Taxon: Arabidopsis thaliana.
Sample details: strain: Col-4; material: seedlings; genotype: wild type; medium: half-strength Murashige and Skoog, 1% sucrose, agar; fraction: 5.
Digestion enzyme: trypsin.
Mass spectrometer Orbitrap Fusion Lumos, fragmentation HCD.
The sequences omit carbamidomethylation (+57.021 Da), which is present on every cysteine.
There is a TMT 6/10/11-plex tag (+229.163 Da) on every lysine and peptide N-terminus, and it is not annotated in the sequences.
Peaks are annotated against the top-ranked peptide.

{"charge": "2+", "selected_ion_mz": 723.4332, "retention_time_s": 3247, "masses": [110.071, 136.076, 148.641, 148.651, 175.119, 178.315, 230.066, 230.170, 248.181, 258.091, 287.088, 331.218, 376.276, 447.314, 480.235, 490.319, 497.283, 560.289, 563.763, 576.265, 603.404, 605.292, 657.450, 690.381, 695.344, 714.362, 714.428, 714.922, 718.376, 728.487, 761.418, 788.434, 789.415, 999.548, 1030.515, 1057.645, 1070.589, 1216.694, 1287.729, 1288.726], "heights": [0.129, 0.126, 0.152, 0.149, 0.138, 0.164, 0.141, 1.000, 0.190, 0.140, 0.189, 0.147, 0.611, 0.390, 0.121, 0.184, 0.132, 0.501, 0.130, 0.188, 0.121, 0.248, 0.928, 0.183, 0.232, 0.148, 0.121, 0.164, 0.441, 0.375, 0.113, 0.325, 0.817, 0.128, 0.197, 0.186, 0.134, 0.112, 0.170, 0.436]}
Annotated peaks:
- 376.276: y1 +K
- 447.314: y2 +A
- 657.450: y4 +PL
- 728.487: y5 +A
- 331.218: b1 +T
- 605.292: b3 +NC
- 718.376: b4 +L
- 789.415: b5 +A
- 999.548: b7 +PL
- 1070.589: b8 +A
- 690.381: a4
- 761.418: a5
- 714.428: prec-H2O++
- 714.922: prec-NH3++
- 230.170: intact tag
Sequence: TNCLAPLAK
Certainty: almost certain, 99%
Formula: C58[13C]8H114N14[15N]2O17S; Theoretical neutral mass: 1444.8478 Da; Precursor error: +2.8 ppm; Intensity explained: 55%; Measured neutral mass: 1444.852 Da; Residues the ladder does not order: N2-C3, P6-L7